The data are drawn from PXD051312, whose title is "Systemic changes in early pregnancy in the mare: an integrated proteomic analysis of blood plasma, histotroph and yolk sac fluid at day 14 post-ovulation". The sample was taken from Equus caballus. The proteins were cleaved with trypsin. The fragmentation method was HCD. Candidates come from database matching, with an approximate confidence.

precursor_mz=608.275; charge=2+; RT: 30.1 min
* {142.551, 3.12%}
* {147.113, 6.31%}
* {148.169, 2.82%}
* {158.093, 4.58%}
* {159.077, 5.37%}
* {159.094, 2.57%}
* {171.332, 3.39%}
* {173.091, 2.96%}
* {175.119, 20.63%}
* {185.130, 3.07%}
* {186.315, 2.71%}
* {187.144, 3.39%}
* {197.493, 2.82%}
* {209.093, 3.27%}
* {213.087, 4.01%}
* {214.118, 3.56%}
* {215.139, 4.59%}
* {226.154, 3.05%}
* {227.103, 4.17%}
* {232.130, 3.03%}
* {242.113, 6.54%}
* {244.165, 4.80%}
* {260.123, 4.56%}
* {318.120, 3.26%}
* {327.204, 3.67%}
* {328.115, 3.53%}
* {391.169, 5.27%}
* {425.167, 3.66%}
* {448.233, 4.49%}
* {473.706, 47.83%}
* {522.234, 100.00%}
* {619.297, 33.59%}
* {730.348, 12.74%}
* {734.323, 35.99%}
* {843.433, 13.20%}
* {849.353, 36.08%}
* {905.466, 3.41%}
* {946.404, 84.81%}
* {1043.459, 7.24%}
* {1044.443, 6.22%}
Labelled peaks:
175.119	y1+
448.233	y3+
619.297	y5+
734.323	y6+
849.353	y7+
946.404	y8+
473.706	y8++
1043.459	y9+
522.234	y9++
173.091	b2+
158.093	y1-NH3+
318.120	y2-NH3+
213.087	PD internal
328.115	PDD internal
425.167	PPDD internal
Call: ATPPDDGNLC[Carbamidomethyl]R
P(correct): 0.99
Modified residues: carbamidomethylation on C10
Elemental formula: C48H78N16O19S
Calculated monoisotopic mass: 1214.5350 Da
Explained intensity: 77%
Species: Equus caballus
Residues the ladder does not order: A1-T2, G7-N8, L9-C10